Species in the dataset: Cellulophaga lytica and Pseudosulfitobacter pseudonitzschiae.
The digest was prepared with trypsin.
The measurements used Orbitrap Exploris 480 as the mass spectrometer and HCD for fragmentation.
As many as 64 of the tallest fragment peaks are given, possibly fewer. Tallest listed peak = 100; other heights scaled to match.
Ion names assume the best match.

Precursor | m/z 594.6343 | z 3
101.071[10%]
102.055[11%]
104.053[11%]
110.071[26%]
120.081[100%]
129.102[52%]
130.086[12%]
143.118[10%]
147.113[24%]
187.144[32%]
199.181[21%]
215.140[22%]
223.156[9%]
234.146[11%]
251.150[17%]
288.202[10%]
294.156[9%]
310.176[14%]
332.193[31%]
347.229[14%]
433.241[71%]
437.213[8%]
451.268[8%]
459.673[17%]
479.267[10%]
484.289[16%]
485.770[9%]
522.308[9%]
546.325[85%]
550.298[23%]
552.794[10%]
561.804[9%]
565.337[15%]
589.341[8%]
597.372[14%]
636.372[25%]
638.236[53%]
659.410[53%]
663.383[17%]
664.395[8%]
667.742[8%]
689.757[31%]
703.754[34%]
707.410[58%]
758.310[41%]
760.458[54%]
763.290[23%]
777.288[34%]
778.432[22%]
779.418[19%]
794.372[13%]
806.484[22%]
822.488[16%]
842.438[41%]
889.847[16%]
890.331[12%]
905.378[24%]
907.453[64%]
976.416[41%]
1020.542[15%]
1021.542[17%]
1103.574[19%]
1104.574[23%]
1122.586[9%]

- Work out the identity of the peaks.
  147.113 [y1 +K], 310.176 [y2 +Y], 565.337 [y5 +AAL], 636.372 [y6 +A], 707.410 [y7 +A], 806.484 [y8 +V], 294.156 [b3 +GHV], 758.310 [b7], 905.378 [b8 +F], 976.416 [b9 +A], 129.102 [y1-H2O], 130.086 [y1-NH3], 1122.586 [y11-NH3], 110.071 [imm(H)], 120.081 [imm(F)]

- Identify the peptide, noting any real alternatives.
  1. GHVYADDFAVAAAALYK - 99%
Likely also present: LIDHAIDELTLITGQK/3 at m/z 594.00, with 332.193 [y3], 433.241 [y4], 546.325 [y5], 550.298 [b5], 659.410 [y6], 663.383 [b6], 760.458 [y7], 907.453 [b8], 1020.542 [b9]